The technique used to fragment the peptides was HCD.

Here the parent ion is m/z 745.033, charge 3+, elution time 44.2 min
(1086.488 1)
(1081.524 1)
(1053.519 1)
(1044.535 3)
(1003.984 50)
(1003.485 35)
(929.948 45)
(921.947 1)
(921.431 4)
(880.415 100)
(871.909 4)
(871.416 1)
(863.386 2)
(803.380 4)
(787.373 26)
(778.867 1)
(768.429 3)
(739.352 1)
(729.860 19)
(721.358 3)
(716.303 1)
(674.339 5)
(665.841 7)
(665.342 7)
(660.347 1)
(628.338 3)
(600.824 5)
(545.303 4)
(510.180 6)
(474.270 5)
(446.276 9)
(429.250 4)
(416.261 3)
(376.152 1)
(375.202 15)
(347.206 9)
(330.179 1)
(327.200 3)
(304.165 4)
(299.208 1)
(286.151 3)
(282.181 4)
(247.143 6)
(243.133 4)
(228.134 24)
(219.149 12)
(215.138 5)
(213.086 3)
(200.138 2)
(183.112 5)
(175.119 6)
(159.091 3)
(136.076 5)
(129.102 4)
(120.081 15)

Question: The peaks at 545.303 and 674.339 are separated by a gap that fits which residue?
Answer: The residue matching the gap of 129.036 is glutamate (E), residue mass 129.043.

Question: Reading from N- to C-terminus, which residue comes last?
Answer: Arginine [R].

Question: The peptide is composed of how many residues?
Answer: 18 residues in total.

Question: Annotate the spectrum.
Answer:
y1 +R	175.12
y3 +LQ	416.26
y4 +E	545.30
y5 +E	674.34
y6 +E	803.38
y8 +IQ	1044.54
y9^2 +R	600.82
y10^2 +E	665.34
y11^2 +E	729.86
y12^2 +D	787.37
y13^2 +W	880.42
y14^2 +V	929.95
y15^2 +F	1003.49
y17^2 +GV	1081.52
y17^3	721.36
b3 +AGV	228.13
b4 +F	375.20
b5 +V	474.27
b6 +W	660.35
y2-NH3	286.15
y12-NH3^2	778.87
y13-H2O^2	871.42
y13-NH3^2	871.91
y14-NH3^2	921.43
a3	200.14
a4	347.21
a5	446.28
prec-NH3^3	739.35
EL-CO internal	215.14
VF-CO internal	219.15
EL internal	243.13
VF internal	247.14
GVF internal	304.17
Imm-F	120.08
Imm-W	159.09
y10^2 iso1	665.84
y15^2 iso1	1003.98

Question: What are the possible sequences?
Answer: AGVFVWDEERIQEEELQR
Assignment confidence: 99%